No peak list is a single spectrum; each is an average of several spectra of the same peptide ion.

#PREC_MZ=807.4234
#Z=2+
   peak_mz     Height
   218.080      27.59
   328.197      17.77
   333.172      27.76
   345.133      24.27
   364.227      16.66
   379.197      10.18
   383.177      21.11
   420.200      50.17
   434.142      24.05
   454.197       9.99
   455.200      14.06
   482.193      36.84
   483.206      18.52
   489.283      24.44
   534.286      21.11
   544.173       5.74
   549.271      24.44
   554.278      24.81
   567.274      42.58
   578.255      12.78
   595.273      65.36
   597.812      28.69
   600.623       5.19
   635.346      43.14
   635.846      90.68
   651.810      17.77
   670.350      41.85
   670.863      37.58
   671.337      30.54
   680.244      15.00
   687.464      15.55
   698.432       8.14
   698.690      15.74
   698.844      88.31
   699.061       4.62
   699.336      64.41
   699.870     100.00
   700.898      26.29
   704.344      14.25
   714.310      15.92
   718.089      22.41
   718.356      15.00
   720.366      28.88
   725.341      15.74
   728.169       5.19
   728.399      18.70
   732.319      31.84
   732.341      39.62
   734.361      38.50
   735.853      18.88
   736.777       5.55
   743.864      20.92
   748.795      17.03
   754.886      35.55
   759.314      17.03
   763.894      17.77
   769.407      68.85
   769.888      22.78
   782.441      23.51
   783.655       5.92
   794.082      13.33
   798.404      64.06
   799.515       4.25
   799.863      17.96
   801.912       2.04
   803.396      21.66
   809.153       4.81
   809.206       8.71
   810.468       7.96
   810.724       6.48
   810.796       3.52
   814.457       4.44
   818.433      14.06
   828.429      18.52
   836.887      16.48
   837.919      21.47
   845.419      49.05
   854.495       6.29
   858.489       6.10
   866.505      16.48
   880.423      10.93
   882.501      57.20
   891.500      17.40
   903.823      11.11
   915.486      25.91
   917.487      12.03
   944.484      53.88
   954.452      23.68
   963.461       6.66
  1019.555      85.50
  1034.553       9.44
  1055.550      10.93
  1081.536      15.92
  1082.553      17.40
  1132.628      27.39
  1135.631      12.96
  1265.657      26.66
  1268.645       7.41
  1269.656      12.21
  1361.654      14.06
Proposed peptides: {"SEGAHIHIVHLSDAK": "high, 99%"}
Calculated monoisotopic mass: 1612.8322 Da | Intensity explained: 50% | Cleavages seen: 13 of 14 | Order not shown by the fragments: E2-G3
Fragment annotation: 333.172: y(3) | 420.200: y(4) | 670.350: y(6) | 769.407: y(7) | 882.501: y(8) | 1019.555: y(9) | 1132.628: y(10) | 635.346: y(11)(2+) | 670.863: y(12)(2+) | 763.894: y(14)(2+) | 345.133: b(4) | 482.193: b(5) | 595.273: b(6) | 732.341: b(7) | 845.419: b(8) | 944.484: b(9) | 1081.536: b(10) | 597.812: b(11)(2+) | 698.844: b(13)(2+) | 734.361: b(14)(2+) | 754.886: y(14)-H2O(2+) | 714.310: b(7)-H2O | 725.341: b(14)-H2O(2+) | 454.197: a(5) | 567.274: a(6) | 704.344: a(7) | 798.404: p-H2O(2+) | 364.227: internal-IHI | 379.197: internal-GAHI | 699.336: b(13)(2+) isotope | 1082.553: b(10) isotope

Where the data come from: The sample material stems from Zea mays. Fragmentation by CID.